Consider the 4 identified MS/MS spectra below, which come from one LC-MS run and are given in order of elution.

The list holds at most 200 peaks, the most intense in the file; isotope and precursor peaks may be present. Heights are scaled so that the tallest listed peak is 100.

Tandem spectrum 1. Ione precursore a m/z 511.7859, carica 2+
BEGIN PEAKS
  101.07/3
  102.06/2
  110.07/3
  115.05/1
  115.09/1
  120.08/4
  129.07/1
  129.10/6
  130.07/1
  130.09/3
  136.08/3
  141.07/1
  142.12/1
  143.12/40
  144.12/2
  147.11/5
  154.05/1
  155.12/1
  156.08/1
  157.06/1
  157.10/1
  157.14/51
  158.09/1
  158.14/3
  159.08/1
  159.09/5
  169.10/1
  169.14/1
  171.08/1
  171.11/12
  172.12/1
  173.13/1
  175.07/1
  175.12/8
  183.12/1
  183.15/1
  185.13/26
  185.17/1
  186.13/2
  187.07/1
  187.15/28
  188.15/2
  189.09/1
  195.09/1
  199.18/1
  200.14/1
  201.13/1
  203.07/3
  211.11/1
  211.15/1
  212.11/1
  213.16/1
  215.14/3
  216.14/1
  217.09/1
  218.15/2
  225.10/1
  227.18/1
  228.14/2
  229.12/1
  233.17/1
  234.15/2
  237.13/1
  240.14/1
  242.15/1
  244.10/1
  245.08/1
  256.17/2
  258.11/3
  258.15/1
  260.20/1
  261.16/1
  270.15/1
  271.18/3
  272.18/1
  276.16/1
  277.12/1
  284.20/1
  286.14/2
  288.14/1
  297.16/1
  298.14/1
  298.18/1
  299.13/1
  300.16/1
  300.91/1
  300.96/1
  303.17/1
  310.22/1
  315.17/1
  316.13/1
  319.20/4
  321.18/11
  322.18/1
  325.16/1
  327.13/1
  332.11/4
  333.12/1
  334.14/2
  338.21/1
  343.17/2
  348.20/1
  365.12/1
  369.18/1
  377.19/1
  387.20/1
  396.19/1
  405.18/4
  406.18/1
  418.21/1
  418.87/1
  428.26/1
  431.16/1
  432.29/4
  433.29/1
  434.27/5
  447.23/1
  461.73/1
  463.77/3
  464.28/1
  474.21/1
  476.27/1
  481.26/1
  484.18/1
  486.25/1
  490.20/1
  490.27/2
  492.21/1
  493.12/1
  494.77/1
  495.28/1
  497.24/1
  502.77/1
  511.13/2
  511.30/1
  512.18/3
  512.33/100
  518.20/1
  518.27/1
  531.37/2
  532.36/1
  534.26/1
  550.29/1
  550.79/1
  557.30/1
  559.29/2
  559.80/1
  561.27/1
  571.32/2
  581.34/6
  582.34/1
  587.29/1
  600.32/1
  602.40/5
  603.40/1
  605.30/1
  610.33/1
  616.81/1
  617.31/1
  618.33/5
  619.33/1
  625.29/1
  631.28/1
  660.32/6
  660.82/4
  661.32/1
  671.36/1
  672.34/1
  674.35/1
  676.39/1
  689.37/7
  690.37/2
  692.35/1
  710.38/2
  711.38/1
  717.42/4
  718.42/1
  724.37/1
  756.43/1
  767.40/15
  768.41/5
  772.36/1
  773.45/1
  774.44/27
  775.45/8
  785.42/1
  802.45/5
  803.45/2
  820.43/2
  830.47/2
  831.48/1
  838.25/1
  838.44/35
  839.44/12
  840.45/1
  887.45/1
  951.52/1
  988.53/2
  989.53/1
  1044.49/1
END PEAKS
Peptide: ALAGEFISSK
Estimated confidence: 0.99
Could also be: n/a
Peak labels: 147.11 (y1 +K); 234.15 (y2 +S); 321.18 (y3 +S); 434.27 (y4 +I); 581.34 (y5 +F); 710.38 (y6 +E); 767.40 (y7 +G); 838.44 (y8 +A); 951.52 (y9 +L); 476.27 (y9^2+); 185.13 (b2 +AL); 256.17 (b3 +A); 129.10 (y1-H2O); 130.09 (y1-NH3); 216.14 (y2-H2O); 303.17 (y3-H2O); 820.43 (y8-H2O); 157.14 (a2); 242.15 (int(LAG)); 258.11 (int(AGE)); 316.13 (int(GEF-H2O)); 334.14 (int(GEF)); 348.20 (int(FIS)); 405.18 (int(AGEF)); 447.23 (int(GEFI)); 102.06 (Imm-E); 120.08 (Imm-F); 158.14 (a2 iso1); 186.13 (b2 iso1); 322.18 (y3 iso1); 406.18 (int(AGEF) iso1); 582.34 (y5 iso1); 711.38 (y6 iso1); 768.41 (y7 iso1); 839.44 (y8 iso1); 840.45 (y8 iso2)

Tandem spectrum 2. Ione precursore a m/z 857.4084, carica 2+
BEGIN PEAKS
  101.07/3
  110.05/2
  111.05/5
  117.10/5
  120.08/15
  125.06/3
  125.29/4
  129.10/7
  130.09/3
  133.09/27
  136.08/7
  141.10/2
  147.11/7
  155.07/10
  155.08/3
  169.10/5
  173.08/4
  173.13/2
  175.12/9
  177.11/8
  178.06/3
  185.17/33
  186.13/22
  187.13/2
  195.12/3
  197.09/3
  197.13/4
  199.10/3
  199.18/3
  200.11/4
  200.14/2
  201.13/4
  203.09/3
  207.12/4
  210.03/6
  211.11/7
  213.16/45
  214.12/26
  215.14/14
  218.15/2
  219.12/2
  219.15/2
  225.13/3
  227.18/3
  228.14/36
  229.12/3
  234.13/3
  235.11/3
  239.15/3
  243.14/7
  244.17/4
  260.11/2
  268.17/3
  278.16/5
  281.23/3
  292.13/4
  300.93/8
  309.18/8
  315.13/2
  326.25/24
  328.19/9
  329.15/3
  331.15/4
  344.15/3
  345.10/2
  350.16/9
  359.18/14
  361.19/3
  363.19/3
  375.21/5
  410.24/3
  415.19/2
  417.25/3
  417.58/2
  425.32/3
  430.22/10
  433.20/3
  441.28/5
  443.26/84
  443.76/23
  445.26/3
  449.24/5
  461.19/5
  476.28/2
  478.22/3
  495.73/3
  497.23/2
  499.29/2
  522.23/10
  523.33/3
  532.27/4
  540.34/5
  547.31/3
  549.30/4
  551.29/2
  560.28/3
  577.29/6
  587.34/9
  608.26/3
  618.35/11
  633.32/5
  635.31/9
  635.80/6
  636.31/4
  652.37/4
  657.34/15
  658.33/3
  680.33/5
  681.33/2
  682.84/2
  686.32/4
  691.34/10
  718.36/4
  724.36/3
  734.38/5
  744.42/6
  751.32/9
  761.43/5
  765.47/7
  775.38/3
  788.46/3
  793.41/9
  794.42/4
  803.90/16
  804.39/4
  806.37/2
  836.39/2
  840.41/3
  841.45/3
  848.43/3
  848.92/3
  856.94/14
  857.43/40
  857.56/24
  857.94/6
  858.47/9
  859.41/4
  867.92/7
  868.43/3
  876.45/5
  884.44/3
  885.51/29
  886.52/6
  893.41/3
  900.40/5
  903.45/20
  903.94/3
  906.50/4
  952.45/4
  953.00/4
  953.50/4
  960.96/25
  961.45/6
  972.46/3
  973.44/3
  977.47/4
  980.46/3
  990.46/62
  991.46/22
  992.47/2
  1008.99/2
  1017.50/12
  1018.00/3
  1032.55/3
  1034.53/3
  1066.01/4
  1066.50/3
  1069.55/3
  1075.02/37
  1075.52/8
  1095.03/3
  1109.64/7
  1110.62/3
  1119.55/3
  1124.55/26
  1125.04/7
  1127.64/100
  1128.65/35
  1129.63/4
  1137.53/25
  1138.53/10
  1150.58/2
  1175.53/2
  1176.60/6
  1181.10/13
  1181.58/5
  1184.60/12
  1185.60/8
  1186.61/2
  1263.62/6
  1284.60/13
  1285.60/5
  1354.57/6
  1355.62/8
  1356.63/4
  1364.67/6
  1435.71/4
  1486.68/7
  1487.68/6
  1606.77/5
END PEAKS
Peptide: VQMAFFPSDGGQSQSK
Estimated confidence: 0.99
Could also be: n/a
Peak labels: 147.11 (y1 +K); 449.24 (y4 +SQS); 691.34 (y7 +GGQ); 806.37 (y8 +D); 893.41 (y9 +S); 990.46 (y10 +P); 495.73 (y10^2+); 1137.53 (y11 +F); 1284.60 (y12 +F); 1355.62 (y13 +A); 1486.68 (y14 +M); 228.14 (b2 +VQ); 359.18 (b3 +M); 430.22 (b4 +A); 577.29 (b5 +F); 724.36 (b6 +F); 129.10 (y1-H2O); 130.09 (y1-NH3); 560.28 (y5-NH3); 972.46 (y10-H2O); 973.44 (y10-NH3); 211.11 (b2-NH3); 200.14 (a2); 101.07 (Imm-Q); 120.08 (Imm-F); 991.46 (y10 iso1); 992.47 (y10 iso2); 1138.53 (y11 iso1); 1285.60 (y12 iso1); 1356.63 (y13 iso1); 1487.68 (y14 iso1)

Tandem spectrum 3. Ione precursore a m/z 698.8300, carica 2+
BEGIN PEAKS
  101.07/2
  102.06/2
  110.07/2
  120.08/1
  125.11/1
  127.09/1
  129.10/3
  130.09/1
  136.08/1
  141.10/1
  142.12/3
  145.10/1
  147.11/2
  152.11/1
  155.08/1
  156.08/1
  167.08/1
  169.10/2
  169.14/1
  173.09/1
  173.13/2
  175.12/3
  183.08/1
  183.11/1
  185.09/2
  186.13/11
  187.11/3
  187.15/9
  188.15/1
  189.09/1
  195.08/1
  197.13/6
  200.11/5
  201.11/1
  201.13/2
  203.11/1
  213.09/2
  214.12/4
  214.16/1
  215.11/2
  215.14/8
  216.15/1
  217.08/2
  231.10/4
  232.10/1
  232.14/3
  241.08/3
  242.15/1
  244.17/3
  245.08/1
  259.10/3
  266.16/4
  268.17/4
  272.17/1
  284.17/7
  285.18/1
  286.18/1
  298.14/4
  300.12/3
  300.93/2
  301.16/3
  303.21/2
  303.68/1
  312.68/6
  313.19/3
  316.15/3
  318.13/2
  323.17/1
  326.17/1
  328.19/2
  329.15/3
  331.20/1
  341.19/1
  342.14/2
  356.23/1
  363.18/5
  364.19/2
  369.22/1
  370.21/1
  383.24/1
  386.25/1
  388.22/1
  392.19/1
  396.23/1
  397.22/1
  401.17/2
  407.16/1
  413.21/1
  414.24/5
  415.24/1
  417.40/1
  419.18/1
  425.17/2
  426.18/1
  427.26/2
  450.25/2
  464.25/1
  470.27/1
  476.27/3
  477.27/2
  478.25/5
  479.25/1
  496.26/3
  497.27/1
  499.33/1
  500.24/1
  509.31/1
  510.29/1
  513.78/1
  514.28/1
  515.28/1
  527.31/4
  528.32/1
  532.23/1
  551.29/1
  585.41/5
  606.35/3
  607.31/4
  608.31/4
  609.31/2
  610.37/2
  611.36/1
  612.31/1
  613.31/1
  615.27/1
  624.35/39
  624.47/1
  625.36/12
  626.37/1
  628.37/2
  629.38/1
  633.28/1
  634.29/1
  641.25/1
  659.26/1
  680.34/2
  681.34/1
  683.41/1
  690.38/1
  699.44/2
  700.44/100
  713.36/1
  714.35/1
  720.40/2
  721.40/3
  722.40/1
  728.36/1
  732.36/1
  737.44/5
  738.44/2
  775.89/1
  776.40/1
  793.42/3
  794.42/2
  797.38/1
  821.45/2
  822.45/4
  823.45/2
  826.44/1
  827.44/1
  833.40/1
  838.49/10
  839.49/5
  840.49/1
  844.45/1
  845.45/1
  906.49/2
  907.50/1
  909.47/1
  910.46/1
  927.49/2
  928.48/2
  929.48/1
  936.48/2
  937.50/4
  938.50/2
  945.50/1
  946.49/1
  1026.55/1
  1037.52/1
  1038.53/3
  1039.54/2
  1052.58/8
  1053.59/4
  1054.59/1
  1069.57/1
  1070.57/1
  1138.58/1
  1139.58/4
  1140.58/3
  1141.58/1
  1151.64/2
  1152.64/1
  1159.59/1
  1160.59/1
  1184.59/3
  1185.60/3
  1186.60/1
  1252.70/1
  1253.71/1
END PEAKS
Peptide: EETTDTLMIMGR
Estimated confidence: 0.90
Could also be: n/a
Peak labels: 175.12 (y1 +R); 232.14 (y2 +G); 363.18 (y3 +M); 476.27 (y4 +I); 607.31 (y5 +M); 720.40 (y6 +L); 821.45 (y7 +T); 936.48 (y8 +D); 1037.52 (y9 +T); 1138.58 (y10 +T); 259.10 (b2 +EE); 241.08 (b2-H2O); 342.14 (b3-H2O); 659.26 (b6-H2O); 102.06 (a1); 231.10 (a2); 232.10 (a2 iso1); 364.19 (y3 iso1); 477.27 (y4 iso1)
Probable co-eluting peptide: NVDYLIEYGSPK, 2+, precursor 699.36. Ions: 147.11 (y1); 214.12 (b2); 244.17 (y2); 329.15 (b3); 331.20 (y3); 388.22 (y4); 551.29 (y5); 680.34 (y6); 793.42 (y7); 1069.57 (y9); 1184.59 (y10)

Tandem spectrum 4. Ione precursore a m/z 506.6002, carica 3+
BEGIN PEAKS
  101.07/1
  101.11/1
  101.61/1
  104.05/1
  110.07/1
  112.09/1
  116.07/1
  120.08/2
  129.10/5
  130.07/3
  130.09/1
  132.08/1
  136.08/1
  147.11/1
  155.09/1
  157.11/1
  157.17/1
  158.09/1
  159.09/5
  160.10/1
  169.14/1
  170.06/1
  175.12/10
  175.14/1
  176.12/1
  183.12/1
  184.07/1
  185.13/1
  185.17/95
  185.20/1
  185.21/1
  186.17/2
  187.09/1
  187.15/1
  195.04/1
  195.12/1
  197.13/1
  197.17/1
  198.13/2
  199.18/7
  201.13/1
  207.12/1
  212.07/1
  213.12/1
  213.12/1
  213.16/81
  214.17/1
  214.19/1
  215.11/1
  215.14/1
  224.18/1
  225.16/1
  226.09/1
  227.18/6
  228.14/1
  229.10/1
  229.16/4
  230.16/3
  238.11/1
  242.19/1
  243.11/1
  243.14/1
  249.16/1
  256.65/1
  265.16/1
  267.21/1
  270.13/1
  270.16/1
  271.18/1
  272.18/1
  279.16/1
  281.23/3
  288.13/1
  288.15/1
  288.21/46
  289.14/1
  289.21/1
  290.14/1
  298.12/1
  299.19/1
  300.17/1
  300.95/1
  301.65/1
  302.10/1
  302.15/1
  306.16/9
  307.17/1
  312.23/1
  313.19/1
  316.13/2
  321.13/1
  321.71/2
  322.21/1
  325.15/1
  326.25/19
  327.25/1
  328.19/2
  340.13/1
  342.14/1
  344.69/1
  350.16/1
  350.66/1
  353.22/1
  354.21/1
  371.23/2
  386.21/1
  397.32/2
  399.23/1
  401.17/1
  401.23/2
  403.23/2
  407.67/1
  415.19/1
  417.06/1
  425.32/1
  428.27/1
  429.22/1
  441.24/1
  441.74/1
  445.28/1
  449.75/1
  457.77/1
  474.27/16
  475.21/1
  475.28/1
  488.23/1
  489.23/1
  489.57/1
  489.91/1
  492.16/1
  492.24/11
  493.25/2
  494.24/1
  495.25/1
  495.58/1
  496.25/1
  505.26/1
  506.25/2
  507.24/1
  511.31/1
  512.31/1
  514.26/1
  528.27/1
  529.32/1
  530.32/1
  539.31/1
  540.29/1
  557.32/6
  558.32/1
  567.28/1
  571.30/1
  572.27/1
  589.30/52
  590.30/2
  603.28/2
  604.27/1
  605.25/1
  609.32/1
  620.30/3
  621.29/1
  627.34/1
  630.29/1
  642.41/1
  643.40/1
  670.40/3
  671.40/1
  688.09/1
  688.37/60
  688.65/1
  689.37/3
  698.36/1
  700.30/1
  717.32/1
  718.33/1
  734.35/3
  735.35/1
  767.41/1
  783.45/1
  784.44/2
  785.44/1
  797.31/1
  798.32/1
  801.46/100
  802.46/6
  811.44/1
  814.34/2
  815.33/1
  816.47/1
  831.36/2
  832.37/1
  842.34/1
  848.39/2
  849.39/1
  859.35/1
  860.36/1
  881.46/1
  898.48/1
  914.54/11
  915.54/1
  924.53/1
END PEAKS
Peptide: KLEWINNQWMR
Estimated confidence: 0.90
Could also be: n/a
Peak labels: 175.12 (y1 +R); 306.16 (y2 +M); 492.24 (y3 +W); 620.30 (y4 +Q); 734.35 (y5 +N); 848.39 (y6 +N); 242.19 (b2 +KL); 371.23 (b3 +E); 557.32 (b4 +W); 279.16 (b4^2+); 670.40 (b5 +I); 784.44 (b6 +N); 898.48 (b7 +N); 449.75 (b7^2+); 157.11 (y1-H2O); 158.09 (y1-NH3); 289.14 (y2-NH3); 238.11 (y3-NH3^2+); 603.28 (y4-NH3); 717.32 (y5-NH3); 831.36 (y6-NH3); 630.29 (y9-NH3^2+); 224.18 (b2-H2O); 225.16 (b2-NH3); 353.22 (b3-H2O); 354.21 (b3-NH3); 539.31 (b4-H2O); 540.29 (b4-NH3); 767.41 (b6-NH3); 881.46 (b7-NH3); 441.24 (b7-NH3^2+); 101.11 (a1); 214.19 (a2); 529.32 (a4); 642.41 (a5); 101.07 (Imm-Q); 104.05 (Imm-M); 112.09 (Imm-R-NH3); 159.09 (Imm-W); 160.10 (Imm-W iso1); 176.12 (y1 iso1); 290.14 (y2-NH3 iso1); 307.17 (y2 iso1); 441.74 (b7-NH3^2+ iso1); 493.25 (y3 iso1); 530.32 (a4 iso1); 558.32 (b4 iso1); 671.40 (b5 iso1); 718.33 (y5-NH3 iso1); 735.35 (y5 iso1); 785.44 (b6 iso1); 832.37 (y6-NH3 iso1)

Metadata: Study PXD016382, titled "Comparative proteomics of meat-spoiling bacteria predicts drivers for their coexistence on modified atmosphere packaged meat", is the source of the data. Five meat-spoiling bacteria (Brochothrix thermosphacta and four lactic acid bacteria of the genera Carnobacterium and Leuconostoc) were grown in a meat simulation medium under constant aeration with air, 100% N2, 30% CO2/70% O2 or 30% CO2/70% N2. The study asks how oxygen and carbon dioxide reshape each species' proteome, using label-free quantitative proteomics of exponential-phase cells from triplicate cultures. Sample conditions: material: bacterial cells; medium: meat simulation medium; time: exponential growth phase. Protein digestion was performed with trypsin. How were the spectra acquired? On Q Exactive HF-X, using HCD.